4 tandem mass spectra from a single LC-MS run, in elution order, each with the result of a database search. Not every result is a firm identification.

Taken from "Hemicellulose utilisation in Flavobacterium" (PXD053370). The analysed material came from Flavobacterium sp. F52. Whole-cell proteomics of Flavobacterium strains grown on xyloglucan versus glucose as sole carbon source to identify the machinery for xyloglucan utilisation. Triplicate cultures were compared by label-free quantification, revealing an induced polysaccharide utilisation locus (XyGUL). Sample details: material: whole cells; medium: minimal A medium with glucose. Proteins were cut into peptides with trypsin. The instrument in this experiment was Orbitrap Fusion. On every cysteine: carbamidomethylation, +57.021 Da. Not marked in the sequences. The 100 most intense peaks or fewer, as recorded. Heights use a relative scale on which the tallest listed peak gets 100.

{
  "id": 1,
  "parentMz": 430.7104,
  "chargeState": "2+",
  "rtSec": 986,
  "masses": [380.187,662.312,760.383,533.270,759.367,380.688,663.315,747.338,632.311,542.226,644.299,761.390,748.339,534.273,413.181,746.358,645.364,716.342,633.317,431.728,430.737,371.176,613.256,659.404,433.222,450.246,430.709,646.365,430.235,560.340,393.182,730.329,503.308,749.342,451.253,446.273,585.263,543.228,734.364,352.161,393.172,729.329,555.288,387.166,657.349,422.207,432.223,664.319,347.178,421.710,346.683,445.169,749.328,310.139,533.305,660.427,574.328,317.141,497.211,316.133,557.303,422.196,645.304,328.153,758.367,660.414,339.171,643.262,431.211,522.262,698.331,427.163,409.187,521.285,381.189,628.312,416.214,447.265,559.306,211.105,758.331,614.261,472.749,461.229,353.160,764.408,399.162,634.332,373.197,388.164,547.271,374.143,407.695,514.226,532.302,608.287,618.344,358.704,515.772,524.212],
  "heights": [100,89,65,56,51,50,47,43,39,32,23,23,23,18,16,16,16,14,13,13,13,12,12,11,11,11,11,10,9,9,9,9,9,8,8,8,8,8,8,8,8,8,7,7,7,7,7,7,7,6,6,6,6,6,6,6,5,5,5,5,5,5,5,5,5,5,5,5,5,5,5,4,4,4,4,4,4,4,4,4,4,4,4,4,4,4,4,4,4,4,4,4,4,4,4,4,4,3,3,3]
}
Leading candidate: TPEWEAK (prob. 95%)
Elemental formula: C39H57N9O13 | Precursor mass error: -1.6 ppm | Share of listed intensity explained: 49% | Cleavages seen: 5 of 6 | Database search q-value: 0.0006 | Residues whose order the peaks leave open: A6-K7
Fragment annotation: 310.14 b3-H2O, 328.15 b3, 371.18 y6-H2O^2, 380.19 y6^2, 380.69 y6^2 M+1, 381.19 y6^2 M+2, 387.17 int. WEA, 413.18 int. PEW, 421.71 parent-H2O^2, 422.20 parent-NH3^2, 427.16 int. EWE-H2O, 430.71 parent^2, 431.21 parent^2 M+1, 445.17 int. EWE, 514.23 b4, 533.27 y4, 534.27 y4 M+1, 542.23 int. PEWE, 543.23 int. PEWE M+1, 613.26 int. PEWEA, 614.26 int. PEWEA M+1, 643.26 b5, 644.30 y5-H2O, 645.30 y5-H2O M+1, 662.31 y5, 663.32 y5 M+1, 664.32 y5 M+2, 759.37 y6

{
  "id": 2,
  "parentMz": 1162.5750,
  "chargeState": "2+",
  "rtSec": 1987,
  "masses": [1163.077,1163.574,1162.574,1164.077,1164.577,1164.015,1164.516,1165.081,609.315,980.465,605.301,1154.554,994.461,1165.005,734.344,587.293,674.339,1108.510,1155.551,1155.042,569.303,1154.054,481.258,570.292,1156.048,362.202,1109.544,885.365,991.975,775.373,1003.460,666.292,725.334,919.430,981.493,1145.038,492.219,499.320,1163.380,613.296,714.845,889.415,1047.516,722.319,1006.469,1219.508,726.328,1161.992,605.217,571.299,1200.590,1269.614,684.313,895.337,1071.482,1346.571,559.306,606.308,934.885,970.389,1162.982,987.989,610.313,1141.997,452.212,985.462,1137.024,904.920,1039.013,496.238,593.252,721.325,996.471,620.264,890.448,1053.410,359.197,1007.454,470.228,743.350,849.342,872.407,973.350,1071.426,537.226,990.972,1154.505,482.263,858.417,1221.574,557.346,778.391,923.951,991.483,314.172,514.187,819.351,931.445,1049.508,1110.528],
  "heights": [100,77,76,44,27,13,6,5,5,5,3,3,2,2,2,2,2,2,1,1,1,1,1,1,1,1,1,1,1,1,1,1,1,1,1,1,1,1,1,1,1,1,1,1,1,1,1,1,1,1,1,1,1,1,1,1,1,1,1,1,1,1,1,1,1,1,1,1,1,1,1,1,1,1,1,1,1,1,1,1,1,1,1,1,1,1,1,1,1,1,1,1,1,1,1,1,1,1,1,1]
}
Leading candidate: VMIHQPSGGAQGVATDMEINLR (prob. 90%)
Elemental formula: C97H162N30O32S2 | Precursor mass error: -2.5 ppm | Share of listed intensity explained: 74% | Cleavages seen: 6 of 21 | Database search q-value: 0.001 | Protein: ATP-dependent Clp protease proteolytic subunit (clpP, A0A444VTI9) | Residues whose order the peaks leave open: V1-M2, P6-T15, M17-R22
Fragment annotation: 481.26 b4, 482.26 b4 M+1, 609.32 b5, 610.31 b5 M+1, 775.37 b16^2, 858.42 y17^2, 889.42 b9-H2O, 890.45 y7, 990.97 y19^2, 991.48 y19^2 M+1, 1039.01 y20-NH3^2, 1047.52 y20^2, 1154.05 parent-NH3^2, 1154.55 parent-NH3^2 M+1, 1162.57 parent^2, 1163.08 parent^2 M+1, 1163.57 parent^2 M+2, 1164.08 parent^2 M+3, 1200.59 y11-H2O

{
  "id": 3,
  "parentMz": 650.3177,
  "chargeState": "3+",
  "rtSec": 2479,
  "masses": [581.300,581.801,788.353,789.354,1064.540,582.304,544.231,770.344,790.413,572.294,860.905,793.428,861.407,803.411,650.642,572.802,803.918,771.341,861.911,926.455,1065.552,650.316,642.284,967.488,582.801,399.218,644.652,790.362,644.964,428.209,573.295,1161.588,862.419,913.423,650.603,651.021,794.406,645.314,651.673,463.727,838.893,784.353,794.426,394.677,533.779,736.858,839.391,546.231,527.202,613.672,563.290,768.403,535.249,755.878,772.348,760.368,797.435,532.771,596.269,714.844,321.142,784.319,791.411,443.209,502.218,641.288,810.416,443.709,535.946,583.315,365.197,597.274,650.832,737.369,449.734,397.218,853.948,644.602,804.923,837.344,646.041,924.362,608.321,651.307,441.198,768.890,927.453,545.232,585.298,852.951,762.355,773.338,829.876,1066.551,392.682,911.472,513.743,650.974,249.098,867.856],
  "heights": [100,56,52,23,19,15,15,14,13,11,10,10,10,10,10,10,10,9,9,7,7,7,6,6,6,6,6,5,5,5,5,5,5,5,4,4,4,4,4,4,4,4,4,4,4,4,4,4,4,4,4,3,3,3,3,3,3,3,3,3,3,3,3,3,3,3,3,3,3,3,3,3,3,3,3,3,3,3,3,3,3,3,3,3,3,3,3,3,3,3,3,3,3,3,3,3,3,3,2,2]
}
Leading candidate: QHMFPFPPSSPSMALFK (prob. 99%)
Elemental formula: C92H133N21O22S2 | Precursor mass error: -3.2 ppm | Share of listed intensity explained: 58% | Cleavages seen: 7 of 16 | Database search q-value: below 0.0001 | Protein: Bacilliredoxin, YphP/YqiW family (BB050_01680, A0A1G5C6P7) | Residues whose order the peaks leave open: Q1-F4, P11-K17
Fragment annotation: 249.10 b2-NH3, 321.14 b5^2, 394.68 b6^2, 397.22 y7^2, 443.21 b7^2, 443.71 b7^2 M+1, 527.20 b4-NH3, 532.77 y10^2, 535.25 b9^2, 544.23 b4, 545.23 b4 M+1, 572.29 y11-H2O^2, 581.30 y11^2, 581.80 y11^2 M+1, 582.30 y11^2 M+2, 582.80 y11^2 M+3, 641.29 b5, 644.65 parent-NH3^3, 650.32 parent^3, 770.34 b6-H2O, 771.34 b6-H2O M+1, 772.35 b6-H2O M+2, 788.35 b6, 789.35 b6 M+1, 790.36 b6 M+2, 793.43 y7, 794.43 y7 M+1, 967.49 y9, 1064.54 y10, 1065.55 y10 M+1, 1066.55 y10 M+2, 1161.59 y11

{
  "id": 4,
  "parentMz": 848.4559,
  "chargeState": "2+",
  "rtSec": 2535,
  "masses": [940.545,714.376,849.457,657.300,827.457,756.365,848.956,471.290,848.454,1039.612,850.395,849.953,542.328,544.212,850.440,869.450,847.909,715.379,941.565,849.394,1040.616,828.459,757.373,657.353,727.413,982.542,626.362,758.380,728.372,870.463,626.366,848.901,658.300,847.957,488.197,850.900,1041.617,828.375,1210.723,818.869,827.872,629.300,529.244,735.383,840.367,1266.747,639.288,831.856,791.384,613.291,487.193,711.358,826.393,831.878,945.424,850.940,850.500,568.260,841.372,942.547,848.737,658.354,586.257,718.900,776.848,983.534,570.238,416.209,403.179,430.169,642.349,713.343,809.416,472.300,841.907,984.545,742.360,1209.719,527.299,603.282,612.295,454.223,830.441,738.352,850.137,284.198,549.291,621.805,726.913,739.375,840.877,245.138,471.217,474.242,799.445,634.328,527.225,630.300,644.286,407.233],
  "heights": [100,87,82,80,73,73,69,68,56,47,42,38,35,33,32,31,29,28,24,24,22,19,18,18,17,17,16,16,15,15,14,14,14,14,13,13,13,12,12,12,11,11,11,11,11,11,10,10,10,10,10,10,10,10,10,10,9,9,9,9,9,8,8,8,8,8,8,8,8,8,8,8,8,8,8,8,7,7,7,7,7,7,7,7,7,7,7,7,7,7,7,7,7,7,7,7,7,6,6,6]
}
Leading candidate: AGDWGGIVILGDAPINK (prob. 75%); alternatively AGDWGGLVILGDAPINK (prob. 25%)
Fragment annotation for the leading candidate: 284.20 int. ILG, 430.17 b4, 471.29 y4, 487.19 b5, 542.33 y5, 544.21 b6, 629.30 a7, 630.30 a7 M+1, 639.29 b7-H2O, 657.30 b7, 657.35 y6, 658.30 b7 M+1, 658.35 y6 M+1, 714.38 y7, 715.38 y7 M+1, 726.91 y14^2, 728.37 a8, 738.35 b8-H2O, 756.37 b8, 757.37 b8 M+1, 758.38 b8 M+2, 827.46 y8, 828.46 y8 M+1, 848.45 parent^2, 848.96 parent^2 M+1, 849.46 parent^2 M+2, 849.95 parent^2 M+3, 869.45 b9, 940.55 y9, 982.54 b10, 1039.61 y10, 1040.62 y10 M+1, 1041.62 y10 M+2, 1209.72 y12, 1266.75 y13